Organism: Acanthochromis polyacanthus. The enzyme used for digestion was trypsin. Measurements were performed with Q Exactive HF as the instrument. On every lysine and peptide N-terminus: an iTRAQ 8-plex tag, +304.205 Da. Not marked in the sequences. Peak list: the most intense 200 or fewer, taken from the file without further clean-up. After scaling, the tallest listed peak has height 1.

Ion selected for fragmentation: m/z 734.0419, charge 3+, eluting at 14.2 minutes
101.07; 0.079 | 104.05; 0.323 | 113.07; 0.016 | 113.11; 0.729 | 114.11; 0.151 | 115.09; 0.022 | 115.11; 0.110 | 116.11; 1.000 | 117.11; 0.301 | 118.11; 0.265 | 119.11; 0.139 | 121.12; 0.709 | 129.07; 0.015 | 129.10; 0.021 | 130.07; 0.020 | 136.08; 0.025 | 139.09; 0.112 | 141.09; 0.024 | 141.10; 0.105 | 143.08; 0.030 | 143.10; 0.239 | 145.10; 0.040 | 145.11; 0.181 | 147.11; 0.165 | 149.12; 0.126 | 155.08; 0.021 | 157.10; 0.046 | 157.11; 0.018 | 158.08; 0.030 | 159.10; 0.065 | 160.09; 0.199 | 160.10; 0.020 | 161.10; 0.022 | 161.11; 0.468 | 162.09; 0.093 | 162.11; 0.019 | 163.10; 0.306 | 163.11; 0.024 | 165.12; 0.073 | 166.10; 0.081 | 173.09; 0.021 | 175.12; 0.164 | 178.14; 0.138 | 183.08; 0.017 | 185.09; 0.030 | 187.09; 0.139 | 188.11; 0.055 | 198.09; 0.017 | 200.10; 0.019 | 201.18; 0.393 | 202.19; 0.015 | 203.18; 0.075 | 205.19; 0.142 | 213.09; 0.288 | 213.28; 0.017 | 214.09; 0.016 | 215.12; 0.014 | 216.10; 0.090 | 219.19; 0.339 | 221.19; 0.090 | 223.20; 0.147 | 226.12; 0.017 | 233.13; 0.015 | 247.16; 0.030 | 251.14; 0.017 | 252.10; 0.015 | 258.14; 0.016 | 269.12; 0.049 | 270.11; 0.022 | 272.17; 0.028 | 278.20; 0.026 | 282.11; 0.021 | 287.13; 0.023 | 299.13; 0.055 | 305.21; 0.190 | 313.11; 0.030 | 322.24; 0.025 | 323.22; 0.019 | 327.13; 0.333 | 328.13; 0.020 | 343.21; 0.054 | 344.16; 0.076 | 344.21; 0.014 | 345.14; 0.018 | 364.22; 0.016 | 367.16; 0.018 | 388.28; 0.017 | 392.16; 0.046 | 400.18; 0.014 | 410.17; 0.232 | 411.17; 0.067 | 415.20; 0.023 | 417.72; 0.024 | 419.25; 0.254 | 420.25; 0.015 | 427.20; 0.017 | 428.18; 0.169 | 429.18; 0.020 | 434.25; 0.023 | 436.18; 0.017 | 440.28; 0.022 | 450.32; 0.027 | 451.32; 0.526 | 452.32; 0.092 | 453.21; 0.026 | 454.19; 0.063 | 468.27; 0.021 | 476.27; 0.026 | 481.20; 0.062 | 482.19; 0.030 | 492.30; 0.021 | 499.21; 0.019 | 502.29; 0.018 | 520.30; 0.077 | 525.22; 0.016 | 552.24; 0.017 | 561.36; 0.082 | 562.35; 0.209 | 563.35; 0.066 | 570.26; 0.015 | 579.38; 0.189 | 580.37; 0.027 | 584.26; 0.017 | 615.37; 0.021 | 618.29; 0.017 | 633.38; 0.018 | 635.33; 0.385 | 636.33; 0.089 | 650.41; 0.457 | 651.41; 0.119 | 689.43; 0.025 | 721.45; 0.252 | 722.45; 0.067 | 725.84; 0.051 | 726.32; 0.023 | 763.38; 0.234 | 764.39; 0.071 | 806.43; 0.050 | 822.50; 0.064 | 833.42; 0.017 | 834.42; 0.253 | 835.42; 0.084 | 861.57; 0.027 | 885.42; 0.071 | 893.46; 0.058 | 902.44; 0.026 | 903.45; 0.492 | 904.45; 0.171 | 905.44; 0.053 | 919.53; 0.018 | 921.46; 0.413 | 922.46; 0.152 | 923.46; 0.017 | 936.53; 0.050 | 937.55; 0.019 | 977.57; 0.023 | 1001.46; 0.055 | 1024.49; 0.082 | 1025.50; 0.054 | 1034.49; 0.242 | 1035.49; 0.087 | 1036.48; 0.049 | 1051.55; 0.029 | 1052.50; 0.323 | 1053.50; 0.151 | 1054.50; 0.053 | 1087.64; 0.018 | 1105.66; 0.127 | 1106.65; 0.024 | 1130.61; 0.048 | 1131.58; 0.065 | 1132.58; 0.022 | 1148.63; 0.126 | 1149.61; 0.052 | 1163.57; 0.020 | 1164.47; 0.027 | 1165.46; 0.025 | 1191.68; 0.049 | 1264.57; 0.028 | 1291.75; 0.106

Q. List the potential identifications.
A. NTDQASMPDNTAAQK [confident]

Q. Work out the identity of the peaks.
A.
Q immonium	101.07
M immonium	104.05
tag reporter	113.11
tag reporter	114.11
AA-CO internal	115.09
tag reporter	115.11
tag reporter	116.11
tag reporter	117.11
tag reporter	118.11
tag reporter	119.11
tag reporter	121.12
AA internal	143.08
TA-H2O internal	155.08
TA internal	173.09
PD-CO internal	185.09
NT-H2O internal	198.09
QA internal	200.10
PD internal	213.09
PD internal iso1	214.09
NT internal	216.10
QAS-H2O internal	269.12
QAS internal	287.13
whole tag	305.21
PDN internal	327.13
PDN internal iso1	328.13
TDQ internal	345.14
b1+	419.25
PDNT internal	428.18
PDNT internal iso1	429.18
y1+	451.32
y1+ iso1	452.32
a2+	492.30
PDNTA internal	499.21
b2-H2O+	502.29
b2+	520.30
y2-H2O+	561.36
y2-NH3+	562.35
y2+	579.38
y3-NH3+	633.38
b3+	635.33
b3+ iso1	636.33
y3+	650.41
y3+ iso1	651.41
y4+	721.45
y4+ iso1	722.45
b4+	763.38
b4+ iso1	764.39
a5+	806.43
y5+	822.50
b5+	834.42
a6+	893.46
b6-H2O+	903.45
b6-H2O+ iso1	904.45
b6+	921.46
b6+ iso1	922.46
b6+ iso2	923.46
y6+	936.53
a7+	1024.49
a7+ iso1	1025.50
b7-H2O+	1034.49
b7-H2O+ iso1	1035.49
b7-H2O+ iso2	1036.48
b7+	1052.50
b7+ iso1	1053.50
b7+ iso2	1054.50
y8-H2O+	1130.61
y8-NH3+	1131.58
y8-NH3+ iso1	1132.58
b9+	1264.57

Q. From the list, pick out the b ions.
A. b1, b2, b3, b4, b5, b6, b7 and b9.

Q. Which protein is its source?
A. Myosin, heavy chain 10, non-muscle (A0A3Q1G966), residues 387 to 401; the same sequence is also encoded elsewhere (other genes: 3).